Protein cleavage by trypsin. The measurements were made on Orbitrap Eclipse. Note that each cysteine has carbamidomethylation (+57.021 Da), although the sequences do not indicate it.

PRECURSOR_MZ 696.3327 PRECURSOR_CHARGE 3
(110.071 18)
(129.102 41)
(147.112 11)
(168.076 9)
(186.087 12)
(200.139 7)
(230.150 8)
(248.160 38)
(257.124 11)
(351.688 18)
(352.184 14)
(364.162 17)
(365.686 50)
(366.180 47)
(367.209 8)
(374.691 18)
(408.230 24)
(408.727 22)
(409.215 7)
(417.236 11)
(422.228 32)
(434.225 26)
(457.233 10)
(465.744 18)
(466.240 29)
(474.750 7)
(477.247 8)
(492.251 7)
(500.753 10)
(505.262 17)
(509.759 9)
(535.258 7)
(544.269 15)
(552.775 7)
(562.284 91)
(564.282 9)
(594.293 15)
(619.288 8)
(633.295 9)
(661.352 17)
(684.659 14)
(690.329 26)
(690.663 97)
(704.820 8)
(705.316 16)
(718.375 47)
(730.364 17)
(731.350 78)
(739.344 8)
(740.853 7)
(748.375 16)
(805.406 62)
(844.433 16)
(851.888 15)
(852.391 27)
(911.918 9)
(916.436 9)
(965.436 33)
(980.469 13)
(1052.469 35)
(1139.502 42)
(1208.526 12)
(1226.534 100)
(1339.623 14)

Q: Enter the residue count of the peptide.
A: 21 residues in total.

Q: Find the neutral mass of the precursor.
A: 2085.976 Da, found by subtracting 1.00728 from the m/z and multiplying the difference by 3.

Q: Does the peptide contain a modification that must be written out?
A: No, nothing to report.

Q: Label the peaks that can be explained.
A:
- 147.112: y1
- 248.160: y2
- 434.225: y4
- 505.262: y5
- 562.284: y6
- 661.352: y7
- 718.375: y8
- 805.406: y9
- 965.436: y10
- 1052.469: y11
- 1139.502: y12
- 1226.534: y13
- 1339.623: y14
- 851.888: y17^2+
- 186.087: b2
- 257.124: b3
- 748.375: b7
- 374.691: b7^2+
- 474.750: b9^2+
- 129.102: y1-H2O
- 230.150: y2-H2O
- 544.269: y6-H2O
- 1208.526: y13-H2O
- 168.076: b2-H2O
- 367.209: b4-H2O
- 594.293: b6-NH3
- 730.364: b7-H2O
- 731.350: b7-NH3
- 365.686: b7-H2O^2+
- 366.180: b7-NH3^2+
- 844.433: b8-NH3
- 422.228: b8-H2O^2+
- 465.744: b9-H2O^2+
- 466.240: b9-NH3^2+
- 552.775: b11-H2O^2+
- 704.820: b14-H2O^2+
- 705.316: b14-NH3^2+
- 690.329: precursor-H2O^3+
- 690.663: precursor-NH3^3+
- 200.139: internal AK
- 364.162: internal PEH
- 477.247: internal PEHI
- 564.282: internal PEHIS
- 110.071: imm H
- 852.391: y17^2+ iso1

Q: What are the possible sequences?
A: QGAKPEHISSSCSGVGAGETK
How sure: secure

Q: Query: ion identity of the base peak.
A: The ion y13 accounts for m/z 1226.534: the last 13 residues (SSSCSGVGAGETK), charge 1+.

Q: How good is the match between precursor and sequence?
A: With a calculated m/z of 696.3323, the error comes to +0.6 ppm.

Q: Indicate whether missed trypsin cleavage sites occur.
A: No site was missed.